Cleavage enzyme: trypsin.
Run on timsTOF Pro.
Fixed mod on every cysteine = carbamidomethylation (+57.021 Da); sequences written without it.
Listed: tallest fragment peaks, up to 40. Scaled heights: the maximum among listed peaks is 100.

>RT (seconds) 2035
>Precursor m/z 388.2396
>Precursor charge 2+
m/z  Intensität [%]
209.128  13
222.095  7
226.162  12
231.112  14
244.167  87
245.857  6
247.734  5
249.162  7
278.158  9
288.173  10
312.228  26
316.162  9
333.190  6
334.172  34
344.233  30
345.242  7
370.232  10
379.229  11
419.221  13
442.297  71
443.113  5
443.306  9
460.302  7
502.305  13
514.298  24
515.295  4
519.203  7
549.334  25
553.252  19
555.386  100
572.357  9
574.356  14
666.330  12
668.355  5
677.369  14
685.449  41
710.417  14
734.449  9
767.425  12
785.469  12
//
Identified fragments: 244.17 [y2 +PK]; 442.30 [y4 +VV]; 555.39 [y5 +L]; 334.17 [b3 +GYL]; 316.16 [b3-H2O]; 514.30 [b5-H2O]; 379.23 [p-H2O++]; 312.23 [internal LVV]
Possible sequences:
1. GYLVVPK - 0.80